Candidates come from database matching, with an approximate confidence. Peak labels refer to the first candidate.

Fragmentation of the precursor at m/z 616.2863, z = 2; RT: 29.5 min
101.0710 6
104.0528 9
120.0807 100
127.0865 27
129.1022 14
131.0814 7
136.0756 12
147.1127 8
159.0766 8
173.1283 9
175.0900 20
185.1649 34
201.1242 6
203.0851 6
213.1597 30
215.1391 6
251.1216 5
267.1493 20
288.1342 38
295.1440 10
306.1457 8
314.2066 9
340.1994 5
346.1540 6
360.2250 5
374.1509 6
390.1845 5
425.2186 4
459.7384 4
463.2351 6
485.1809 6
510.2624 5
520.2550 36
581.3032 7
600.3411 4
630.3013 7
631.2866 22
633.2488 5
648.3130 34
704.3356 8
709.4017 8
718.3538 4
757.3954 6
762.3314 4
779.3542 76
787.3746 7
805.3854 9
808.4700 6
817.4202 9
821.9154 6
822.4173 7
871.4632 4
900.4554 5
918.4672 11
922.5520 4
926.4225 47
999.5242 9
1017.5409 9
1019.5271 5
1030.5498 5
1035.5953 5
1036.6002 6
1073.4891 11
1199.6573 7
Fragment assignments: [(101.0710, "immonium Q"), (104.0528, "immonium M"), (120.0807, "immonium F"), (129.1022, "y1-H2O"), (131.0814, "a2"), (147.1127, "y1"), (159.0766, "b2"), (267.1493, "internal FF-CO"), (288.1342, "b3-H2O"), (295.1440, "internal FF"), (306.1457, "b3"), (360.2250, "y3"), (374.1509, "internal GCNV"), (390.1845, "y7^2+"), (463.2351, "y4"), (520.2550, "y5"), (631.2866, "y6-NH3"), (648.3130, "y6"), (762.3314, "y7-NH3"), (779.3542, "y7"), (926.4225, "y8"), (1073.4891, "y9")]
Proposed sequence: GTFFMQGCNVK
Posterior probability: 99%
Calculated monoisotopic mass: 1230.5525 Da
Precursor mass error: +4.5 ppm
Bonds covered: 8 of 10
Protein match: Polysaccharide deacetylase (Amuc_1500, B2UL49)
Precursor neutral mass: 1230.558 Da
Stretches of unproven order: G1-T2, N9-V10
Another precursor seems to contribute: AMEDAQYNLVKFTSAR, 3+, precursor 615.31. Ions: b2 203.0851, y5 581.3032, y6 709.4017, y7 808.4700, y9 1035.5953

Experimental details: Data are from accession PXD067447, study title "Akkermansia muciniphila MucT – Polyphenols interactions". Source species: Akkermansia muciniphila ATCC BAA-835. Recorded for this sample: strain: MucT (ATCC BAA-835); material: cells; medium: basal medium; treatment: vehicle control; time: 12 h. Protease: trypsin. Instrument: Orbitrap Exploris 480; fragmentation: HCD.